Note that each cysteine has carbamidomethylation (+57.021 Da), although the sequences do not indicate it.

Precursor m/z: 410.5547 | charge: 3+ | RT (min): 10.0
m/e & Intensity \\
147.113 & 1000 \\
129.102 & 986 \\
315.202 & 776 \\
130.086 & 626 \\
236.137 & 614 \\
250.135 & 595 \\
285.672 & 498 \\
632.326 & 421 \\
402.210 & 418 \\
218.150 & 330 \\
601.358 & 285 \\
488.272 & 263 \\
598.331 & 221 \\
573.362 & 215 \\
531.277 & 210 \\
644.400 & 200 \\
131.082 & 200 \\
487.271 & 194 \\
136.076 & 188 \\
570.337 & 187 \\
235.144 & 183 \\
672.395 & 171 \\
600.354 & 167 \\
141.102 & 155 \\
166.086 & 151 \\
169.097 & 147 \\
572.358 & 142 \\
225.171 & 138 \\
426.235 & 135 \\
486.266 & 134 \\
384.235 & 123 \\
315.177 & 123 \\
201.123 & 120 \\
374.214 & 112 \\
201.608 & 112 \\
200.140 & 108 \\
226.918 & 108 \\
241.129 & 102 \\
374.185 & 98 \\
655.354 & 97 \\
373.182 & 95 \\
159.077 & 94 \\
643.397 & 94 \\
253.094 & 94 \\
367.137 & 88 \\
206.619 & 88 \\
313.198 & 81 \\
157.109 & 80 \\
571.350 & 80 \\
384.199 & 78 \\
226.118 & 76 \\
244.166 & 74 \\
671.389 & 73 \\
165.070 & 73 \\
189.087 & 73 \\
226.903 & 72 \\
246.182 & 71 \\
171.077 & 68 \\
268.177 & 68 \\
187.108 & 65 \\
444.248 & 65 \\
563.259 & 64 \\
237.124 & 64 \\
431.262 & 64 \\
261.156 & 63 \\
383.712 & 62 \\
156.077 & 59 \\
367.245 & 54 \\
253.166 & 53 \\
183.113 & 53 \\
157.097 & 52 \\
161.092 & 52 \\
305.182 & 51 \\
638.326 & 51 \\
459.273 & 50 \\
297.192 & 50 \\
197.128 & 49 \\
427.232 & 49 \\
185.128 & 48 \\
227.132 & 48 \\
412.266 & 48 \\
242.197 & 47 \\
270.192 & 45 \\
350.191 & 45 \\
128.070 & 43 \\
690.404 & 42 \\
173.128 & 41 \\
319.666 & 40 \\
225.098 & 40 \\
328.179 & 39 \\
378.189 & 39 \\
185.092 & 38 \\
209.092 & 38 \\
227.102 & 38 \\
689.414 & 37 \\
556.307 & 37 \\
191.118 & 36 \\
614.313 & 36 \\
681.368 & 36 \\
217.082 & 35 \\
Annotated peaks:
y_1 147.113
y_2 218.150
y_3 315.202
y_4 444.248
y_5 531.277
y_6 632.326
b_2 159.077
b_3 315.177
b_4 402.210
b_4++ 201.608
b_5++ 250.135
b_6 598.331
b_7++ 350.191
y_1-H2O 129.102
y_1-NH3 130.086
y_2-H2O 200.140
y_2-NH3 201.123
y_3-H2O 297.192
y_4-H2O 426.235
y_6-H2O 614.313
b_4-H2O 384.199
b_5-H2O++ 241.129
b_7-H2O 681.368
a_2 131.082
a_4 374.214
a_6 570.337
Candidates: {"SARSPVTSEPAK": 0.99}
Precursor mass error: +0.9 ppm | From protein: Neurofilament protein (NF220, Q25388) | Measured neutral mass: 1228.642 Da | Order not fixed by the main ion series: S1-A2

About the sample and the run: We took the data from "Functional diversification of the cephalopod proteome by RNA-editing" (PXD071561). The sample originates from Doryteuthis pealeii. The proteins were cleaved with trypsin. Acquisition details: instrument Orbitrap Exploris 480, fragmentation HCD.